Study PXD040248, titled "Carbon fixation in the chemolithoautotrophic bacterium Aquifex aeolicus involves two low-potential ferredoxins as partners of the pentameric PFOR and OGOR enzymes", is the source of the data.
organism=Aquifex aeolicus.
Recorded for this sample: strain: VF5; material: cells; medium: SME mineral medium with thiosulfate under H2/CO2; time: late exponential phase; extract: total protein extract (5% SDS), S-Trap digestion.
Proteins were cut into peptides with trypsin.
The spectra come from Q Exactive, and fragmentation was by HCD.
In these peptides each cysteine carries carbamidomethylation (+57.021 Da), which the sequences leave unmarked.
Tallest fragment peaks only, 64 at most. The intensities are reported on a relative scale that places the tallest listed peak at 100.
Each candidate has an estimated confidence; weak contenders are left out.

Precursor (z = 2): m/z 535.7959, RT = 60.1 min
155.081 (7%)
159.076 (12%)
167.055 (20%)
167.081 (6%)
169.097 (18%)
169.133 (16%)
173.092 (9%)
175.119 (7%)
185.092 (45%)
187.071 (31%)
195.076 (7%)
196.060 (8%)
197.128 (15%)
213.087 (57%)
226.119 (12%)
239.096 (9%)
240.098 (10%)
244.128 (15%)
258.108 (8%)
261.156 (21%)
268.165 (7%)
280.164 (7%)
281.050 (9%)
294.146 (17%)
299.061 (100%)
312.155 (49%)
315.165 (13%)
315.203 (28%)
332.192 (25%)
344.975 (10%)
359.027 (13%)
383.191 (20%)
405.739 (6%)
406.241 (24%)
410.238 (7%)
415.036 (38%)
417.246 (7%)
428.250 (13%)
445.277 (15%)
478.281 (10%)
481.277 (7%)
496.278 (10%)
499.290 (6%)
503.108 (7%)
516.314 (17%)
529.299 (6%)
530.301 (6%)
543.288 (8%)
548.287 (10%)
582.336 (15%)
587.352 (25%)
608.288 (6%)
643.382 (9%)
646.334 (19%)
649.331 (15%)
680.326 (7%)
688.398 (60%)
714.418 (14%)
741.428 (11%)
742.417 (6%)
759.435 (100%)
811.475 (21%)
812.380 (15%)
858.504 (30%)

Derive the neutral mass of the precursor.
Multiplying (m/z − 1.00728) by 2 gives a neutral mass of 1069.577 Da.

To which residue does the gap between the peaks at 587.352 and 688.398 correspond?
The observed gap, 101.046, agrees with the residue mass of threonine (T), 101.048.

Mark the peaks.
155.081 int. AT-18
169.133 int. PV-28
173.092 int. AT
185.092 a2
195.076 b2-18
197.128 int. PV
213.087 b2
244.128 y2-17
261.156 y2
268.165 int. PVA
294.146 b3-18
312.155 b3
315.165 y3-17
332.192 y3
383.191 b4
428.250 y4-17
445.277 y4
478.281 y10(2+)
499.290 y5-17
516.314 y5
587.352 y6
688.398 y7
741.428 y8-18
759.435 y8
858.504 y9

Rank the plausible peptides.
* DPVATAALANK (secure)

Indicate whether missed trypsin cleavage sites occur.
Missed cleavages: none.

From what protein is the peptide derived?
Hydrogenase large subunit (mbhL1, O66895), residues 127 to 137.

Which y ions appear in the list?
y2, y3, y4, y5, y6, y7, y8, y9 and y10.

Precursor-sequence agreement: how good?
The calculated m/z equals 535.7957; accordingly, the error equals +0.4 ppm.